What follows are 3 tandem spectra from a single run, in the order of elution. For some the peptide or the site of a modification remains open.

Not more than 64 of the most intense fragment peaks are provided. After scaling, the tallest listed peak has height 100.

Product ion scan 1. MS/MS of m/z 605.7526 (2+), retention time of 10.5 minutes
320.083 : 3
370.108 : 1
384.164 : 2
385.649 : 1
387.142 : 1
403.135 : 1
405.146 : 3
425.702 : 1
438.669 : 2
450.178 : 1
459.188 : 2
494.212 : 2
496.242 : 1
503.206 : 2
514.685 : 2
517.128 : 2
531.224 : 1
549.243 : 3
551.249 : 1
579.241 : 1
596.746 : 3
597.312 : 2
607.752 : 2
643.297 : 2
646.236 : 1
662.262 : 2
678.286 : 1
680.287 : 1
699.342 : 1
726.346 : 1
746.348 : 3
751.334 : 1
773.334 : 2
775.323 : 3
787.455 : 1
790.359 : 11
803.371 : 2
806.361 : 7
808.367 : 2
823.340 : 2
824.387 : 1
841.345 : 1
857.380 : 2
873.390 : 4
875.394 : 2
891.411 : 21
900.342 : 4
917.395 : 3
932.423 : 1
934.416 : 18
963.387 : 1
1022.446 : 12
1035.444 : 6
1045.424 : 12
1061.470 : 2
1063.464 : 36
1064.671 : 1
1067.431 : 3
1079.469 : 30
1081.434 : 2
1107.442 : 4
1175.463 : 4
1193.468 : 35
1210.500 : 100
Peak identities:
662.262  y5
790.359  y6 +K
891.411  y7 +T
1022.446  y8 +M
1079.469  y9 +G
549.243  b5
678.286  b6 +E
806.361  b7 +Q
934.416  b8 +Q
1063.464  b9 +E
773.334  y6-NH3
873.390  y7-H2O
503.206  y8-NH3 2+
1061.470  y9-H2O
531.224  y9-H2O 2+
917.395  b8-NH3
459.188  b8-NH3 2+
1045.424  b9-H2O
596.746  prec-H2O 2+
Best match: MGMTKEQQEE, 99%
Chemical formula: C47H79N13O20S2; Calculated mass: 1209.5006 Da; Explained intensity: 44%; From protein: Troponin T, skeletal muscle (tnt-4, K8ERV5)

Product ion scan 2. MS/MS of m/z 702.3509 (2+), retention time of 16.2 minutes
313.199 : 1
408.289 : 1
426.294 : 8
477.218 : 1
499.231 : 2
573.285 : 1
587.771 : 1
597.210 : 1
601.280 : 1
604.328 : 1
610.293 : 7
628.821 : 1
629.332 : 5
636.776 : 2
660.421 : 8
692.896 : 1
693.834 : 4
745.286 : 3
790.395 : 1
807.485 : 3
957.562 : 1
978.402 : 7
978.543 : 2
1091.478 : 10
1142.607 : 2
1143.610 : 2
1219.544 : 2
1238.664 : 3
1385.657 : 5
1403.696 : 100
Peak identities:
597.210  y5
978.402  y8 +PHF
1091.478  y9 +I
610.293  y10 2+ +K
660.421  b6
807.485  b7 +F
628.821  b11 2+
601.280  y10-H2O 2+
408.289  b4-H2O
693.834  prec-NH3 2+
1403.696  prec
Best match: ALKIPHFGYNDE, 99%
Chemical formula: C65H94N16O19; Calculated mass: 1402.6881 Da; Explained intensity: 77%; From protein: Lipoamide acyltransferase component of branched-chain alpha-keto acid dehydrogenase complex, mitochondrial (dbt-1, Q23571)

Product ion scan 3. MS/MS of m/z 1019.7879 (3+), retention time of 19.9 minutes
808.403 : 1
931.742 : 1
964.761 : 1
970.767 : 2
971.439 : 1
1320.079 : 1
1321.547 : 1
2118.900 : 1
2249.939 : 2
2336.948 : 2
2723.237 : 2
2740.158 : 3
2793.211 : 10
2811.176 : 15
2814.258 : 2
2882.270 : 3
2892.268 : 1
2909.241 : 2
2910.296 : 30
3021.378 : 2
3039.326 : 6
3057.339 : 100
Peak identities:
808.403  y8
2118.900  b18
2249.939  b19 +M
2336.948  b20 +S
1320.079  b23 2+ +KSS
2740.158  b24 +T
2811.176  b25 +A
2910.296  b26 +V
2793.211  b25-H2O
2892.268  b26-H2O
2882.270  a26
3057.339  prec
Best match: IDANFFKFDGM(ox)DDELTDQMSKSSTAVE, 70% / IDANFFKFDGMDDELTDQM(ox)SKSSTAVE, 20%
From protein: Zinc finger CCCH domain-containing protein 15 homolog (F27D4.4, Q93618)

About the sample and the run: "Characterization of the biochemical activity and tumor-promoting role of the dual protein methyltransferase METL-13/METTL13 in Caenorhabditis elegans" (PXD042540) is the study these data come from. Origin (species): Caenorhabditis elegans. The peptides come from proteins digested with Glu-C.